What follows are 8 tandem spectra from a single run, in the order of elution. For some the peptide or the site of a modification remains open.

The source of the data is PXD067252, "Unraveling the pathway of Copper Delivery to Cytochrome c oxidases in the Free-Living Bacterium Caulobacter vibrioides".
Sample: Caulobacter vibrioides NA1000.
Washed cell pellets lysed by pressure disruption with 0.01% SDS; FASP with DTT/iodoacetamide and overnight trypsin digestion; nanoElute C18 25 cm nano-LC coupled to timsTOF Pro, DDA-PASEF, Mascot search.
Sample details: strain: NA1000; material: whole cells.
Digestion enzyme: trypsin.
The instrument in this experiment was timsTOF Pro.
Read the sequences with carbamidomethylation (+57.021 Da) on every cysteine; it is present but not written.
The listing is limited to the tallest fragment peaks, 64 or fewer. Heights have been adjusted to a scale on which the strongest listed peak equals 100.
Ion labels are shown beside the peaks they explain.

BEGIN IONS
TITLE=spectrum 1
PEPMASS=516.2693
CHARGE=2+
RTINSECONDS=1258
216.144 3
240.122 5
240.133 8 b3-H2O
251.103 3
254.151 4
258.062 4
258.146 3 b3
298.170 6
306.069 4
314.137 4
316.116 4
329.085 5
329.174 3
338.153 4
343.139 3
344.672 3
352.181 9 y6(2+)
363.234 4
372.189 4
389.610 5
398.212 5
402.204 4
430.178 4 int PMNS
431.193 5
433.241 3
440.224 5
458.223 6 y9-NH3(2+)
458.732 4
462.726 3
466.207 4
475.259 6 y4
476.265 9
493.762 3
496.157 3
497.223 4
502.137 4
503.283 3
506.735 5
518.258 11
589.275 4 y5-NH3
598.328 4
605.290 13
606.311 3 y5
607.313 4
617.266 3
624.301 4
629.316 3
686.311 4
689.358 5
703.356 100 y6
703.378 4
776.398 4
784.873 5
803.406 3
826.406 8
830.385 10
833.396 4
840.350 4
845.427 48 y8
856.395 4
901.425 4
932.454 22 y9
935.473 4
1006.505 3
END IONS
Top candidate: VSAAPMNSVR
How sure: 0.99
Alternatives: none

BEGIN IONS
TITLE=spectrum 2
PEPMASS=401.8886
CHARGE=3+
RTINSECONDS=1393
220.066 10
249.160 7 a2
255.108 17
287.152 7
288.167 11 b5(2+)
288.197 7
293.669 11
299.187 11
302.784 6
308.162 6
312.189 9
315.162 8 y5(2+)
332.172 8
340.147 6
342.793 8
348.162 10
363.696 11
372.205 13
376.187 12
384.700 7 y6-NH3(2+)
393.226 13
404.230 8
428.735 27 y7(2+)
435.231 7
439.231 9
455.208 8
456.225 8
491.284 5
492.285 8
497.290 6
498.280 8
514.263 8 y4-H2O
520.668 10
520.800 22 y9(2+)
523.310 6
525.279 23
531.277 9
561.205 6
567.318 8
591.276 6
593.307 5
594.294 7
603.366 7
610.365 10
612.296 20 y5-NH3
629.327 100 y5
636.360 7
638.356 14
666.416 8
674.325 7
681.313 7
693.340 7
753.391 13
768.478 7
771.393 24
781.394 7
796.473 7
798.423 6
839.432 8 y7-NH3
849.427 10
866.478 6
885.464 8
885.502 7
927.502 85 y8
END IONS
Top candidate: YLAARPELDR
How sure: 0.90
Alternatives: none

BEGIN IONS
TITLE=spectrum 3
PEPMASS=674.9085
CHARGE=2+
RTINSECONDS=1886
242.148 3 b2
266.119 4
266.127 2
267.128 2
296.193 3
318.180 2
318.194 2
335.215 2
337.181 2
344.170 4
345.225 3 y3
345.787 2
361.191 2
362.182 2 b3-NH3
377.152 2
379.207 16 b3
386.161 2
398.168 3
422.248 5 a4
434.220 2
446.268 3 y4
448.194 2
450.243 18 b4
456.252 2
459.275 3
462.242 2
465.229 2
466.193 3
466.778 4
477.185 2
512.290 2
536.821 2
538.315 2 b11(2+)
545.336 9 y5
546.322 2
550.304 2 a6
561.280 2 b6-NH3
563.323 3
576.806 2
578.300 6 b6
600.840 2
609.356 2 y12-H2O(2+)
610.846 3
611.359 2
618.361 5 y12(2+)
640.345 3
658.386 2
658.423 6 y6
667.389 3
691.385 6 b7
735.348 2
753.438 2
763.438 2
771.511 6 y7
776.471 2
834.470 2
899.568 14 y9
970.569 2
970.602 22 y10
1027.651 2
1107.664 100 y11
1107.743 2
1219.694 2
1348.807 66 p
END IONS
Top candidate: IQHAGALLVTAVR
How sure: 0.99
Alternatives: none

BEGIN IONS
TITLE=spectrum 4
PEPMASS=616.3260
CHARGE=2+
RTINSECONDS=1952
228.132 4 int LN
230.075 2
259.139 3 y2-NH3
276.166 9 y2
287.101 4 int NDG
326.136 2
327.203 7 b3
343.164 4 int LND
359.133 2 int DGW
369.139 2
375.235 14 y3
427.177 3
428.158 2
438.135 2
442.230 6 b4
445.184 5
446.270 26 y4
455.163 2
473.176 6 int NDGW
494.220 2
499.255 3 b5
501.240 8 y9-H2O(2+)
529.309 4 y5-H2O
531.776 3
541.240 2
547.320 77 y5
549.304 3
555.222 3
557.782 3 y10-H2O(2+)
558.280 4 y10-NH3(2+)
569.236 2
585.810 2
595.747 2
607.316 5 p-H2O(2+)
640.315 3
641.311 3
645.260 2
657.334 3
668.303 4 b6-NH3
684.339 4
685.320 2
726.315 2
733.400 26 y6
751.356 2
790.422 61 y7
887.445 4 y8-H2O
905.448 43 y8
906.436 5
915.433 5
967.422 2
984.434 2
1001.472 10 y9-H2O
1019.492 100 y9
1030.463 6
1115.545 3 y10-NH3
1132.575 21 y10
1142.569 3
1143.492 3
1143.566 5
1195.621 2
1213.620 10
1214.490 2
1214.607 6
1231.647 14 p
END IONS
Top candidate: VLNDGWTAVTR
How sure: 0.99
Alternatives: none

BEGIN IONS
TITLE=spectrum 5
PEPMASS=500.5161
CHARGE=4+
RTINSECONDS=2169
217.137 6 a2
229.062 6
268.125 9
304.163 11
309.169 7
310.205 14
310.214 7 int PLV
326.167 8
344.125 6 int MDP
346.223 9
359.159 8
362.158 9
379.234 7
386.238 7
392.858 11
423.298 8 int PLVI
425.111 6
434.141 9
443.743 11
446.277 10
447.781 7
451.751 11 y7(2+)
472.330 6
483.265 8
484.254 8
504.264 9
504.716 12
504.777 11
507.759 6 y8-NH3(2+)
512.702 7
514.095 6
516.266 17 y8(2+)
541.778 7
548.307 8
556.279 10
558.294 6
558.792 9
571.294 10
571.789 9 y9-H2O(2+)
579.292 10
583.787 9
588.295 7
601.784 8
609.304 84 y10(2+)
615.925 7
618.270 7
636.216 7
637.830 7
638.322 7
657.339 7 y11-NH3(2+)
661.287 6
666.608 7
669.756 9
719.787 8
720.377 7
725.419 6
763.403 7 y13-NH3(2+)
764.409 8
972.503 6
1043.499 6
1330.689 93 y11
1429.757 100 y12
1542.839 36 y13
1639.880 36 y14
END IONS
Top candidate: IMDPLVIGEEHYTVARR
How sure: 0.90
Alternatives: none

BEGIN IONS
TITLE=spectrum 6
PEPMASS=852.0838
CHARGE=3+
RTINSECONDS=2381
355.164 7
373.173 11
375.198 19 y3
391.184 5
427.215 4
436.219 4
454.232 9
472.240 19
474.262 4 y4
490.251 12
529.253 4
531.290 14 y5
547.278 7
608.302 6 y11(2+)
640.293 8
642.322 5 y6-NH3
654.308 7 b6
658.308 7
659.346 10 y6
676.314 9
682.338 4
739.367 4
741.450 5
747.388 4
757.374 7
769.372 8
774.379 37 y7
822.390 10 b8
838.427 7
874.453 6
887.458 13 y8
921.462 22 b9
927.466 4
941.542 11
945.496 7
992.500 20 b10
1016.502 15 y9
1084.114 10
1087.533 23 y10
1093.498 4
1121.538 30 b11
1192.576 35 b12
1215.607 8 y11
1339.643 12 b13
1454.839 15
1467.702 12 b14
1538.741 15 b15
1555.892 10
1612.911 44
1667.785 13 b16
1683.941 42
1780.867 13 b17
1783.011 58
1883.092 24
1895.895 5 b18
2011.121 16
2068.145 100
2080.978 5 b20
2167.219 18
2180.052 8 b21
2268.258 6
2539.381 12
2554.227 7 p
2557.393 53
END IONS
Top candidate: LTAHCAPAVAEAFQAELDQGVAER
How sure: 0.99
Alternatives: none

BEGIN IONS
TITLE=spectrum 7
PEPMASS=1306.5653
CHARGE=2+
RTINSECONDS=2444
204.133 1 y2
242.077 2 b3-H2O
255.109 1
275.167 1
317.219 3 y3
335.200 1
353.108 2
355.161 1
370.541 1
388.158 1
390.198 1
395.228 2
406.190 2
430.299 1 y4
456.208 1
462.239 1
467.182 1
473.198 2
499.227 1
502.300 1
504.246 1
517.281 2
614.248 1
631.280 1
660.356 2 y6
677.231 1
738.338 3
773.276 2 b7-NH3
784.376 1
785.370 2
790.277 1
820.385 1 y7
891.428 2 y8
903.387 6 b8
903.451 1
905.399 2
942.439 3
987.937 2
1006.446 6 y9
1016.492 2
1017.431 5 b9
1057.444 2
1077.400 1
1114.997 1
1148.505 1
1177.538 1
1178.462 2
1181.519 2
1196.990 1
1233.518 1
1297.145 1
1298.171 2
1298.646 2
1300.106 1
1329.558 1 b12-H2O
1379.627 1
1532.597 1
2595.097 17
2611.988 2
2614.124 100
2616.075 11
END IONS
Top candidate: DGSQLECINCGLCVDACDDILGK
How sure: 0.90
Alternatives: none

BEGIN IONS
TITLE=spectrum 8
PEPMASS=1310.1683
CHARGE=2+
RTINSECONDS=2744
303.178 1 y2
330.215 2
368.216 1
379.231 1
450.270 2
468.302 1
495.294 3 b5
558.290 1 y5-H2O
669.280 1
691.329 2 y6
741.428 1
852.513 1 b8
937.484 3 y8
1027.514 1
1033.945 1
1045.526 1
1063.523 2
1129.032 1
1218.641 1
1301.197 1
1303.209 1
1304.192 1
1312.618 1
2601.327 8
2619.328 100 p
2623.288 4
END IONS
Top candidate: QGPIVPFIAETGGLNGMFVDTTAQR
How sure: 0.60
Alternatives: something else 0.40